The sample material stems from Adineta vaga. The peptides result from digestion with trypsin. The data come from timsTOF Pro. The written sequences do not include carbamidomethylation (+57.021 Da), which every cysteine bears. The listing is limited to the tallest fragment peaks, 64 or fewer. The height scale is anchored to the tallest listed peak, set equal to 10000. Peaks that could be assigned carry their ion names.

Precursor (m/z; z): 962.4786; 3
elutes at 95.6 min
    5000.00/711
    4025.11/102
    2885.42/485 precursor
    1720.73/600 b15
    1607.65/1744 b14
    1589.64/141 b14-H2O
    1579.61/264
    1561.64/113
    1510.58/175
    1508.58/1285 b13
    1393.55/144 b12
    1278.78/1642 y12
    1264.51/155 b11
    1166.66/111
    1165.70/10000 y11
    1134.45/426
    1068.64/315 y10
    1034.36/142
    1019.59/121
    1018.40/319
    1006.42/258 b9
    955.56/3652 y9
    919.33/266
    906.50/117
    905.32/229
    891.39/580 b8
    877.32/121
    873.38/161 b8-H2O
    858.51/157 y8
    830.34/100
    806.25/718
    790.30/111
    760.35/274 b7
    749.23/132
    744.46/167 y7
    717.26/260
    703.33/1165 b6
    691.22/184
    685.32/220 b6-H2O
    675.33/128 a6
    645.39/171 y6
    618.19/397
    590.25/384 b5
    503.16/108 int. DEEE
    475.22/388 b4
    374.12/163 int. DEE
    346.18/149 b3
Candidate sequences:
1) TMLEDLGMDEEEDVIPLPNVNSAILK (confidence 99%)
Modified residues: none
Calculated monoisotopic mass: 2884.4086 Da
Precursor error: +1.9 ppm
Matched intensity: 83%
Bond coverage: 17 of 25
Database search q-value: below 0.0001
Order not fixed by the main ion series: T1-L3, N21-K26